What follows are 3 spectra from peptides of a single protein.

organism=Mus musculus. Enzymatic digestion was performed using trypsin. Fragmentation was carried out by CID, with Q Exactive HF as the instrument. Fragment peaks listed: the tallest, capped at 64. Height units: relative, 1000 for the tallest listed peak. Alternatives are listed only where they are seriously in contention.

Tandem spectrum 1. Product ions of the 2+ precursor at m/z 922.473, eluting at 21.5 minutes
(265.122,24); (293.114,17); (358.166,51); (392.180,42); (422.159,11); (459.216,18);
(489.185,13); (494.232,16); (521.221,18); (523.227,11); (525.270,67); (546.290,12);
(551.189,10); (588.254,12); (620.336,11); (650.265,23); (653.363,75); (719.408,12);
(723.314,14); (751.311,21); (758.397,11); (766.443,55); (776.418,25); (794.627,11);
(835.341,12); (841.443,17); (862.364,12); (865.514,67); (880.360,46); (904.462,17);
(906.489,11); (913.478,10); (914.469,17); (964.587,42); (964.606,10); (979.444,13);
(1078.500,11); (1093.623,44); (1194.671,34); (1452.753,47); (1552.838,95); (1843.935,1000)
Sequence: YEVEETEVVIKSYQK
Probability: 99%
Ions assigned: 1843.935 [prec], 653.363 [y5], 525.270 [y4], 865.514 [y7], 766.443 [y6], 1452.753 [y12], 880.360 [b7], 1093.623 [y9], 392.180 [b3], 964.587 [y8], 1194.671 [y10], 776.418 [y13(2+)], 265.122 [a2], 650.265 [b5], 751.311 [b6], 521.221 [b4], 293.114 [b2], 979.444 [b8], 489.185 [int EETE], 1078.500 [b9], 913.478 [prec-H2O(2+)]

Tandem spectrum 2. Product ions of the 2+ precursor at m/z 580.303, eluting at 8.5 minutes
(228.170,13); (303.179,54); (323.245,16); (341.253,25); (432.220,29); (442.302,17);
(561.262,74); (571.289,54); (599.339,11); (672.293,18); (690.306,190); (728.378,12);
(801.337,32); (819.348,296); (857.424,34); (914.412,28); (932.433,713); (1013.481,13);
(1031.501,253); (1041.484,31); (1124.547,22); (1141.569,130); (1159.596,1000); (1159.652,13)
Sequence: KVLEEEEQR
Probability: 99%
Ions assigned: 1159.596 [prec], 932.433 [y7], 819.348 [y6], 1031.501 [y8], 690.306 [y5], 561.262 [y4], 303.179 [y2], 857.424 [b7], 801.337 [y6-H2O], 432.220 [y3], 341.253 [b3], 672.293 [y5-H2O], 323.245 [b3-H2O], 228.170 [b2], 1013.481 [y8-H2O], 728.378 [b6], 599.339 [b5]

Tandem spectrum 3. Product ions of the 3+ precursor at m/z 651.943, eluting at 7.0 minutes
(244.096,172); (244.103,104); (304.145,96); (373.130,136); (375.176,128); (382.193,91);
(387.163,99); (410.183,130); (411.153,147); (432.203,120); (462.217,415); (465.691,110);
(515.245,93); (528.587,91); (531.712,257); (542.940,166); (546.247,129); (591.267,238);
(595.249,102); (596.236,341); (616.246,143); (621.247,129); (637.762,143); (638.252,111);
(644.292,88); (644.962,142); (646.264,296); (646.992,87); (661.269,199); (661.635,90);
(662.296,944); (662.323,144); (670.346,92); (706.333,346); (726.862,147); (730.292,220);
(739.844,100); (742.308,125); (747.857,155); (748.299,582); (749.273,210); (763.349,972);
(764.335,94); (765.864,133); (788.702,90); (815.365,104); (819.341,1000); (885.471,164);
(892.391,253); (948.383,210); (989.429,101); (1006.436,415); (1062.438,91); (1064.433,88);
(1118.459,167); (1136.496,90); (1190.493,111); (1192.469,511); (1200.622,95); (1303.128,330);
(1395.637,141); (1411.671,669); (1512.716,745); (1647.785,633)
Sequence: RM[+15.9949]QNDSAENETAEGEEK
Probability: 99%
Ions assigned: 819.341 [b7], 763.349 [y7], 662.296 [y6], 748.299 [b6], 1006.436 [y9], 462.217 [y4], 596.236 [b10(2+)], 646.264 [prec-NH3(3+)], 531.712 [b9(2+)], 892.391 [y8], 591.267 [y5], 730.292 [b6-H2O], 948.383 [b8], 661.269 [b5], 1118.459 [y10-NH3], 637.762 [b11-H2O(2+)], 546.247 [b4], 432.203 [b3], 638.252 [b11-NH3(2+)], 465.691 [b8-H2O(2+)], 595.249 [y11-NH3(2+)], 304.145 [b2], 1062.438 [b9], 644.292 [y6-H2O]

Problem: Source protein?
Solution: Caldesmon 1 (Cald1, E9QA15).

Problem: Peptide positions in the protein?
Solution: RMQNDSAENETAEGEEK (136-152), YEVEETEVVIKSYQK (160-174), KVLEEEEQR (553-561).

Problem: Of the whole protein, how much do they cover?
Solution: 5% (41 of 768 residues).